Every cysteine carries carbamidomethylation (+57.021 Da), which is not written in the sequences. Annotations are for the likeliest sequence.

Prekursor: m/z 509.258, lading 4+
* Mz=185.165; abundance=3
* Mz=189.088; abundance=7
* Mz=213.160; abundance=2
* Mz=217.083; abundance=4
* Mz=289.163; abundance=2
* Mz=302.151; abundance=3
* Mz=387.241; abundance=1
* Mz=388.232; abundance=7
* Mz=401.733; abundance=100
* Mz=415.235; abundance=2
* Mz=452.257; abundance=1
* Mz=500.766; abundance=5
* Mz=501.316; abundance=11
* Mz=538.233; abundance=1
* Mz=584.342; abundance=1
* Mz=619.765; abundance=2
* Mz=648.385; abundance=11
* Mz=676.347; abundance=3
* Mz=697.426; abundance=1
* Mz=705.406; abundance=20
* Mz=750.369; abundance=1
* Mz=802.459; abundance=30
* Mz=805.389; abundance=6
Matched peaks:
- 538.233: y9++
- 619.765: y10++
- 584.342: b6
- 697.426: b7
Candidates:
* DKLVGAIVYYDGQHNDAR | 60%
Likely co-fragmented peptide: DTPGFIVNR (2+), giving b2 217.083, y2 289.163, y3 388.232, y4 501.316, y5 648.385, y6 705.406, y7 802.459

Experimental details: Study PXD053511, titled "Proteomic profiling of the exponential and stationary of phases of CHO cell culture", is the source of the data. Source organism: Cricetulus griseus. Sample conditions: strain: CHO-K1GS (non-antibody producing); material: cell pellet; medium: CD FortiCHO with 4 mM L-glutamine; treatment: cycloheximide before harvest; dose: 100 µg/ml for 5 min; time: 96 h (exponential phase). Digestion: trypsin. The mass spectrometer used was Orbitrap Eclipse, with HCD as the fragmentation method.